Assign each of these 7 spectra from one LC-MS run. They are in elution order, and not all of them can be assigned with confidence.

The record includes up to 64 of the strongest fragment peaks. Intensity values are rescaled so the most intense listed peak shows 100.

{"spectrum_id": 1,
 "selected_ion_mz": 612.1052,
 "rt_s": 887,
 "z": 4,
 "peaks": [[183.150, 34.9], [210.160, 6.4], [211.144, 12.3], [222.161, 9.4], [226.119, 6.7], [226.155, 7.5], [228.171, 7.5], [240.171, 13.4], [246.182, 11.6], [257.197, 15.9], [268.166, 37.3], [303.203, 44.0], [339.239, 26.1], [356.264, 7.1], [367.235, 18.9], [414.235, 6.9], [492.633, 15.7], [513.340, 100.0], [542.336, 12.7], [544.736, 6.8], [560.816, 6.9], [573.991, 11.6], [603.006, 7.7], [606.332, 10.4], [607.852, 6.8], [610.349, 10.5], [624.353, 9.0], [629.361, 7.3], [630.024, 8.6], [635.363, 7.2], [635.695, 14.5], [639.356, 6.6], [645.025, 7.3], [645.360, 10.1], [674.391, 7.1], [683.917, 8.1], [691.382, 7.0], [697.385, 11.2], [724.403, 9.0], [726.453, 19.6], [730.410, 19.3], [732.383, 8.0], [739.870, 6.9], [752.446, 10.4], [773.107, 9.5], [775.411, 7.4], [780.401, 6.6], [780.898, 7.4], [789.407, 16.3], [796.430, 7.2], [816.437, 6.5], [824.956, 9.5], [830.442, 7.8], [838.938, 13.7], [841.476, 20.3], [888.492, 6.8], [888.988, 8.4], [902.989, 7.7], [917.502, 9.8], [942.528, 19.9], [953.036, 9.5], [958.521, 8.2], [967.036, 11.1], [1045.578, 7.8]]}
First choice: KKVADKQIRIEGHTDNVPIGVK
Confidence: very strong
Molecular formula: C107H185N33O32; Explained intensity: 69%
Labelled peaks: 183.150 int(PI-CO), 211.144 int(PI), 228.171 y2-H2O, 240.171 b2-NH3, 246.182 y2, 257.197 b2, 268.166 int(PIG), 303.203 y3, 339.239 b3-NH3, 356.264 b3, 367.235 int(VPIG), 414.235 int(KVAD), 513.340 y5, 542.336 b5, 573.991 b15^3+, 607.852 precursor-NH3^4+, 635.363 y17^3+, 635.695 y17^3+ isotope, 645.025 b17^3+, 645.360 b17^3+ isotope, 683.917 b12^2+, 697.385 y19^3+, 726.453 y7, 730.410 y20^3+, 752.446 b13^2+, 773.107 y21^3+, 841.476 y8, 888.492 y16^2+, 888.988 y16^2+ isotope, 917.502 b16^2+, 942.528 y9, 958.521 b17-NH3^2+, 967.036 b17^2+, 1045.578 y19^2+

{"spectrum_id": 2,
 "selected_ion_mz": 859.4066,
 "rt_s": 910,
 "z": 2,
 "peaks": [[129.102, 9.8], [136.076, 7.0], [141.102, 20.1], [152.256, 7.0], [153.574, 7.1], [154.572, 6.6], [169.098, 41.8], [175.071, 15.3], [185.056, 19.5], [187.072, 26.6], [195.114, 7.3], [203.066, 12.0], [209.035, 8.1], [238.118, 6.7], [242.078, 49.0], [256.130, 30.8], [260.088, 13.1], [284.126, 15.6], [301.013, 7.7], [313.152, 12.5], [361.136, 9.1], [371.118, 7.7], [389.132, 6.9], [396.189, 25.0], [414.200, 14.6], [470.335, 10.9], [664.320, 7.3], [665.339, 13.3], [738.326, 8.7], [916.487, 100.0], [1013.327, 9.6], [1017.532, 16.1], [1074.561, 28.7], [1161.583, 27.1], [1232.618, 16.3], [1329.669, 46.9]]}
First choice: N[Deamidated]SGEPASGTPAGRSSTQL
Confidence: strong
Molecular formula: C68H112N22O30; Explained intensity: 82%
Labelled peaks: 141.102 int(PA-CO), 169.098 int(PA), 175.071 a2, 185.056 b2-H2O, 187.072 int(GE), 203.066 b2, 238.118 int(PAS-H2O), 242.078 b3-H2O, 256.130 int(PAS), 260.088 b3, 284.126 int(GEP), 313.152 int(PASG), 361.136 a4, 371.118 b4-H2O, 389.132 b4, 414.200 int(PASGT), 665.339 y14^2+, 916.487 y9, 1017.532 y10, 1074.561 y11, 1161.583 y12, 1232.618 y13, 1329.669 y14

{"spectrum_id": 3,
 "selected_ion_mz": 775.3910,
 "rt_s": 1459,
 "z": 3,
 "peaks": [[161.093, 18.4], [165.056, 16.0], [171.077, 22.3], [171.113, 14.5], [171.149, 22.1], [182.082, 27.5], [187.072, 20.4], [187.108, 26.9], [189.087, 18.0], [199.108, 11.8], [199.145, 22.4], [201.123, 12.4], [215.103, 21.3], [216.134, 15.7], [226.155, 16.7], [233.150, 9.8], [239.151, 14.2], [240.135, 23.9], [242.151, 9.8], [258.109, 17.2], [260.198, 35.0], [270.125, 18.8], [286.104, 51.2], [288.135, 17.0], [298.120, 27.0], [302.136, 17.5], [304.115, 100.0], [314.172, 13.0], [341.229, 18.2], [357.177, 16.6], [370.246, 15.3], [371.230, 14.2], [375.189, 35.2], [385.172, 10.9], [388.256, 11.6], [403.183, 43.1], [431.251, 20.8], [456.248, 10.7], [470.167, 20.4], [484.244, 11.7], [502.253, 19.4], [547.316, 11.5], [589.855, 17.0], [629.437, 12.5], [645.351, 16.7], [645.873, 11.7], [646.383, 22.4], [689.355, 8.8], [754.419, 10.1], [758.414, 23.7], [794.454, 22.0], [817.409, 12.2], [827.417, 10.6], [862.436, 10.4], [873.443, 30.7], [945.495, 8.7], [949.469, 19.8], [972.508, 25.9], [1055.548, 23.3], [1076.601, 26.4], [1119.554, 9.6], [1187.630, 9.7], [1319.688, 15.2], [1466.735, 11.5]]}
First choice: TSDVVVAGEFDQGSSSEKIQKL
Confidence: very strong
Molecular formula: C99H162N26O38; Explained intensity: 43%
Labelled peaks: 161.093 a2, 171.077 b2-H2O, 189.087 b2, 258.109 int(AGE), 260.198 y2, 286.104 b3-H2O, 302.136 int(SDV), 304.115 b3, 314.172 int(DVV), 357.177 int(VAGE), 370.246 y3-H2O, 371.230 y3-NH3, 375.189 a4, 385.172 b4-H2O, 388.256 y3, 403.183 b4, 484.244 b5-H2O, 502.253 b5, 629.437 y5, 862.436 y16^2+, 1076.601 y10, 1187.630 y11-NH3, 1319.688 y12

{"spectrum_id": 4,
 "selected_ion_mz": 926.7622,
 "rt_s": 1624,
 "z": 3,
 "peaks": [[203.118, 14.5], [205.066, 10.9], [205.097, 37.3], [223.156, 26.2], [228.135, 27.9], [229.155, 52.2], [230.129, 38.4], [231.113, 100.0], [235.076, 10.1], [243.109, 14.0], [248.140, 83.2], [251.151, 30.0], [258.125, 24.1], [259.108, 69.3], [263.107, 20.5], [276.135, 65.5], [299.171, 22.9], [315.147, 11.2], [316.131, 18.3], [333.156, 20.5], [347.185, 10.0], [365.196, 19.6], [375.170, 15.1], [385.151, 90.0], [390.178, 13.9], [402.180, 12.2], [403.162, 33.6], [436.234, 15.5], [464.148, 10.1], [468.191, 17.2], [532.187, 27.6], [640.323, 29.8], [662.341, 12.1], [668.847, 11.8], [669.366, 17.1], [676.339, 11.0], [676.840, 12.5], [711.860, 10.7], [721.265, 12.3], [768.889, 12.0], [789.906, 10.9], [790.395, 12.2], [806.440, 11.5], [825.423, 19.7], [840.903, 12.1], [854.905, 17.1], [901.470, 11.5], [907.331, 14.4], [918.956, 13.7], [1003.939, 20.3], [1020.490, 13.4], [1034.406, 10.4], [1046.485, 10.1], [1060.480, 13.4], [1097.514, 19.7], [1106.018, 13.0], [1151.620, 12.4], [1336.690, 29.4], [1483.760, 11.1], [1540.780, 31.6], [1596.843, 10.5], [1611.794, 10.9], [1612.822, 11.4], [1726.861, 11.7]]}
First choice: QFGSM[Oxidation]GDNAGANAGFGQQRNLHINAW as its M+1 isotope
Confidence: strong
Molecular formula: C118H173N39O38S; Explained intensity: 56%
Labelled peaks: 205.066 int(M[Oxidation]G), 205.097 y1, 223.156 int(LH-CO), 228.135 int(NL), 235.076 int(SM[Oxidation]), 243.109 int(NAG), 248.140 a2, 251.151 int(LH), 258.125 b2-H2O, 259.108 b2-NH3, 276.135 b2, 299.171 int(INA), 315.147 b3-H2O, 316.131 b3-NH3, 333.156 b3, 365.196 int(NLH), 390.178 y3, 402.180 b4-H2O, 403.162 b4-NH3, 436.234 int(HINA), 640.323 y5, 668.847 y11^2+, 721.265 b7-H2O, 907.331 b9-NH3, 918.956 y17-NH3^2+, 1003.939 b20-H2O^2+, 1034.406 b11-H2O, 1060.480 b21-H2O^2+, 1097.514 y21-NH3^2+, 1106.018 y21^2+, 1151.620 y9, 1336.690 y11, 1483.760 y12, 1540.780 y13

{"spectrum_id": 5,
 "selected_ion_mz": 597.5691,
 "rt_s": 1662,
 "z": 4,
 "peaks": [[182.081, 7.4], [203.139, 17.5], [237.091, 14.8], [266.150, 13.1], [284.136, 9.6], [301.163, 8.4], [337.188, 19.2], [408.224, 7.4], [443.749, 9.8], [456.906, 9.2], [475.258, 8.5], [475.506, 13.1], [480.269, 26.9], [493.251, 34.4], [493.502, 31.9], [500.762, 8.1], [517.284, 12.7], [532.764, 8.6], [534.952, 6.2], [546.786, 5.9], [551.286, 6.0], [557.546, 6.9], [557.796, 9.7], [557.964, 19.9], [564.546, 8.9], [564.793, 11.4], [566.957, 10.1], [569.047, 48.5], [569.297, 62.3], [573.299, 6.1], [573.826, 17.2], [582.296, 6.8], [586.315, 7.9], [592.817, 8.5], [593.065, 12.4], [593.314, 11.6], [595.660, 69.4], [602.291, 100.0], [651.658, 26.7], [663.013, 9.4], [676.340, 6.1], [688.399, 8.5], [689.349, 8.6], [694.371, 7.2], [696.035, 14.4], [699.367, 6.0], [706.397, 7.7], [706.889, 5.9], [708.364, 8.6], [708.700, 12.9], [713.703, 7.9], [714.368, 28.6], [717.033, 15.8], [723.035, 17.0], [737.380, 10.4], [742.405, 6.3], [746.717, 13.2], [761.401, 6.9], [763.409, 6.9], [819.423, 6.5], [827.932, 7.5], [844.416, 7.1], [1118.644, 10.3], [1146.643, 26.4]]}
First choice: SGRVSDLERQLADRDRDLTAL as its M+1 isotope
Confidence: very strong
Molecular formula: C97H168N34O36; Explained intensity: 41%
Labelled peaks: 203.139 y2, 284.136 b3-NH3, 301.163 b3, 480.269 y8^2+, 500.762 b9^2+, 557.964 y14^3+, 564.793 b10^2+, 566.957 b15^3+, 573.299 y10^2+, 592.817 precursor-H2O^4+, 593.065 precursor-NH3^4+, 593.314 precursor-NH3^4+ isotope, 595.660 y15^3+, 602.291 b6, 663.013 y17^3+, 688.399 y6, 696.035 y18^3+, 714.368 b13^2+, 763.409 y13-NH3^2+, 827.932 y14-NH3^2+, 844.416 b8

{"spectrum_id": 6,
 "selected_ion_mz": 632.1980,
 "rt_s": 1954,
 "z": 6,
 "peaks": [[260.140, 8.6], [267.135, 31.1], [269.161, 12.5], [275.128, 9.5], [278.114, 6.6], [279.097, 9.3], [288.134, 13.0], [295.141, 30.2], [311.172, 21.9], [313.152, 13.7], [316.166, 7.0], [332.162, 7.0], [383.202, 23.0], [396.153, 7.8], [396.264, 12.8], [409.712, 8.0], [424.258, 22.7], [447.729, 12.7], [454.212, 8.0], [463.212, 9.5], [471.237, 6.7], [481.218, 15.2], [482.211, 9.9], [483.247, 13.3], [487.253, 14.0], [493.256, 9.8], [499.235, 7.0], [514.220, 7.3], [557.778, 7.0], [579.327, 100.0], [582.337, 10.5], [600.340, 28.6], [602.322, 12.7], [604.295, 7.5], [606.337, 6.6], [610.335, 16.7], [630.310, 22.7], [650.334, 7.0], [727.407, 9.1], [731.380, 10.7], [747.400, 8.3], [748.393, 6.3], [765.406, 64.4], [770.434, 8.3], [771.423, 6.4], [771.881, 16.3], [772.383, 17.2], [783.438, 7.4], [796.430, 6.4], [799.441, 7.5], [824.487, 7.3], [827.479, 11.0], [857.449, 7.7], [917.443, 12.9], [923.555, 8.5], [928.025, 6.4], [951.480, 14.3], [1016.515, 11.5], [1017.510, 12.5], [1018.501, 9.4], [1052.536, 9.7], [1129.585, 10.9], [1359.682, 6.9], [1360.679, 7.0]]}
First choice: VQQHHPEVKKEIVTISKIDDKVGGRLKEIITTF as its M+2 isotope
Confidence: weak
Labelled peaks: 267.135 y2, 493.256 b4, 602.322 a5, 606.337 b10^2+, 630.310 b5, 727.407 b12^2+

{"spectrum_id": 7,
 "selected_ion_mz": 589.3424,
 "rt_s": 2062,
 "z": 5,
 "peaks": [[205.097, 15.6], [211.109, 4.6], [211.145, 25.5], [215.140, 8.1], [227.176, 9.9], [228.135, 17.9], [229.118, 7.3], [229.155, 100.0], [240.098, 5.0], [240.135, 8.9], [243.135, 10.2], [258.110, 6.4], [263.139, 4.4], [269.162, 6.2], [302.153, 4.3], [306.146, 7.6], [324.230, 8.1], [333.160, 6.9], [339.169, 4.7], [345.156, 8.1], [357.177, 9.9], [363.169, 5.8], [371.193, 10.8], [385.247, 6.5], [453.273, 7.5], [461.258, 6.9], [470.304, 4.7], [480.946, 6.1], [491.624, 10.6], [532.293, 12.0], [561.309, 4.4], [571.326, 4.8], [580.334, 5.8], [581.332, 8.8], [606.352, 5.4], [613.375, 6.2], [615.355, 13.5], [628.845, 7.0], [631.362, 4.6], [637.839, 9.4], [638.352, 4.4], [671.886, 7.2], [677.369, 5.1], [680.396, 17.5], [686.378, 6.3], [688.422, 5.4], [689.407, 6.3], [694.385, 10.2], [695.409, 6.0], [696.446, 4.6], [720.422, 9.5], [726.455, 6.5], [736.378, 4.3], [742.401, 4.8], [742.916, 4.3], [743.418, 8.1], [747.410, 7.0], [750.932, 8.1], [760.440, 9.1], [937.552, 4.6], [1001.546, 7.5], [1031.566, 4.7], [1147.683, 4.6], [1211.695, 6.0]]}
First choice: INEKKISSMKDLLPILEQVAKM[Oxidation]GKPL as its M+3 isotope
Confidence: very strong
Molecular formula: C131H231N33O38S2; Explained intensity: 71%
Labelled peaks: 211.109 b2-NH3, 211.145 y2-H2O, 227.176 int(LL), 228.135 b2, 229.118 int(DL), 229.155 y2, 240.098 int(EQ-H2O), 243.135 b4^2+, 258.110 int(EQ), 324.230 int(LLP), 333.160 int(KM[Oxidation]G), 339.169 b3-H2O, 357.177 b3, 371.193 int(LEQ), 453.273 int(PILE), 461.258 int(KM[Oxidation]GK), 561.309 y5, 571.326 b10-H2O^2+, 580.334 b10^2+, 581.332 int(PILEQ), 606.352 y11-H2O^2+, 613.375 b5, 615.355 y11^2+, 628.845 b11-H2O^2+, 637.839 b11^2+, 671.886 y12^2+, 680.396 int(PILEQV), 688.422 y13-CH4SO^2+, 689.407 y6, 694.385 b12^2+, 696.446 y7-CH4SO, 720.422 y13^2+, 726.455 b6, 742.401 b13-NH3^2+, 743.418 y7-NH3, 750.932 b13^2+, 760.440 y7, 1031.566 b9, 1211.695 y11-H2O

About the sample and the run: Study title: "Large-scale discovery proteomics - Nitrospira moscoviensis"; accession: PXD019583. This one is from Nitrospira moscoviensis. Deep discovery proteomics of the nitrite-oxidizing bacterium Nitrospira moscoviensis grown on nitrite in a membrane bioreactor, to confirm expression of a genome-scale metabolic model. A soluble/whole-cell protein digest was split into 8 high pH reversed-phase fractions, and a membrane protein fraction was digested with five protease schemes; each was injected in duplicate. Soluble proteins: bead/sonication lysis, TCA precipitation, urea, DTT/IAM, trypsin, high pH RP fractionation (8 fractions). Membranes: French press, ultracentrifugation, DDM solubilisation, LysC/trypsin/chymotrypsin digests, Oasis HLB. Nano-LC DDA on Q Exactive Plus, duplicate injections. Experimental condition: strain: M-1; genome: NZ_CP011801.1; material: cells; medium: NOB mineral salts medium with nitrite; setting: membrane bioreactor, steady state; extract: membrane protein fraction (DDM solubilised). The peptides come from proteins digested with chymotrypsin.